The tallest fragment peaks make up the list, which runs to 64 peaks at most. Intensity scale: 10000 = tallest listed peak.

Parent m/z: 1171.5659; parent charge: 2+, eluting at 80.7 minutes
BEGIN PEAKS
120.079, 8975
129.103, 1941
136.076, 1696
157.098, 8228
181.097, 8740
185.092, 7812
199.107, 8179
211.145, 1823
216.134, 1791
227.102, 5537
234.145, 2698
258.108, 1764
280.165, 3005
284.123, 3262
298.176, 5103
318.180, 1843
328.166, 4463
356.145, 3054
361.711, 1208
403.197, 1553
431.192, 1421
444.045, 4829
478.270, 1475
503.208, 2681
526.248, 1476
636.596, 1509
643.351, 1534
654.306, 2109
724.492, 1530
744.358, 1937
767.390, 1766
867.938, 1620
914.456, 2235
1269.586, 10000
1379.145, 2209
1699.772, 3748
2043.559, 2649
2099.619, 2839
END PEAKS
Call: SPLPTFPEGFPEEFLQEYSK (90%)
Modifications: none | Calculated mass: 2341.1154 Da | Precursor error: +0.8 ppm | Bond coverage: 9 of 19 | From protein: Phosphopentomutase (deoB, A0AAE6M909) | Position in protein: 95-114 | Residues whose order the peaks leave open: S1-P2, P4-F6, P7-F10, P11-E13, E17-Y18, S19-K20
Fragment ions: 120.079 (immonium F); 129.103 (y1-H2O); 136.076 (immonium Y); 157.098 (a2); 181.097 (internal PT-H2O); 185.092 (b2); 199.107 (internal PT); 211.145 (internal PL); 216.134 (y2-H2O); 227.102 (internal PE); 234.145 (y2); 258.108 (internal QE); 280.165 (b3-H2O); 284.123 (internal PEG); 298.176 (b3); 356.145 (internal PEE); 431.192 (internal FPEG); 478.270 (b5-H2O); 503.208 (internal FPEE); 526.248 (y4); 643.351 (b6); 654.306 (y5); 744.358 (internal PEEFLQ); 767.390 (y6); 914.456 (y7); 1269.586 (y10); 1699.772 (y14)

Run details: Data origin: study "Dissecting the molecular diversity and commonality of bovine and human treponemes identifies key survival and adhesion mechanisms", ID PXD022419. Sample details: material: cell pellet. Protease used: trypsin. Instrument used: Q Exactive.